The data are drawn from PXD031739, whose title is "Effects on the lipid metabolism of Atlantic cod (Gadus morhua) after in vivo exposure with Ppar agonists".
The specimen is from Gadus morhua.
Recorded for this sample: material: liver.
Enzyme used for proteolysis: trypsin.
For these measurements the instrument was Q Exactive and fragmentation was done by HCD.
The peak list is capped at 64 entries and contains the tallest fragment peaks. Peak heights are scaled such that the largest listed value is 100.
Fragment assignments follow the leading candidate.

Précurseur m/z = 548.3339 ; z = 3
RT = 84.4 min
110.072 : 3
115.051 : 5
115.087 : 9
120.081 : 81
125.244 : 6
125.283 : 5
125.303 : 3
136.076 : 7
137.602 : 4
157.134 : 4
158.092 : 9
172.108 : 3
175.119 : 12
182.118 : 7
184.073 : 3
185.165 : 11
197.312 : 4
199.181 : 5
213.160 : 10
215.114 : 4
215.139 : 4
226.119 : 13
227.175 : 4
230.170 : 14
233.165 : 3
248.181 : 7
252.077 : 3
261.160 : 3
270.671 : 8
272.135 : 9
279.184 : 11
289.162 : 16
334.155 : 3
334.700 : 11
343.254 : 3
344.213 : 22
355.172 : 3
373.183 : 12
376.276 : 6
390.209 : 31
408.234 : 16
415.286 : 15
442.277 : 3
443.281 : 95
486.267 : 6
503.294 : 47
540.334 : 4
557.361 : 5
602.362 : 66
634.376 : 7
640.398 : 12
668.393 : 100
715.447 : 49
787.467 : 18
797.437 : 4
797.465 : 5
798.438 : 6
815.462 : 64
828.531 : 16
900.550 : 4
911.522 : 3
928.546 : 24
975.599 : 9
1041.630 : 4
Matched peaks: 668.393 = b4, 443.281 = b2, 120.081 = immonium F, 602.362 = y6, 815.462 = b5, 715.447 = y7, 503.294 = y5, 390.209 = y4, 928.546 = b6, 344.213 = b1, 787.467 = a5, 828.531 = y8, 289.162 = y3, 415.286 = a2, 230.170 = cleaved tag, 226.119 = int PQ, 373.183 = y4-NH3, 640.398 = a4, 175.119 = y1, 185.165 = int IV-CO, 213.160 = int IV, 272.135 = y3-NH3, 158.092 = y1-NH3, 975.599 = y9, 798.438 = b5-NH3, 486.267 = y5-NH3, 115.051 = int GG, 199.181 = int LI-CO, 215.114 = y2-NH3, 227.175 = int LI, 215.139 = int LT, 1041.630 = b7, 540.334 = b3, 900.550 = a6, 911.522 = b6-NH3, 233.165 = int FL-CO, 261.160 = int FL
Best candidate: (+229.16)-NVPQFLIVLTGGR
Match confidence: 0.99
Close rivals: none
Modifications: a TMT 6/10/11-plex tag on the N-terminus | Share of listed intensity explained: 84% | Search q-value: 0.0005 | Taxon: Gadus morhua | Neutral mass: 1641.980 Da | Stretches of unproven order: none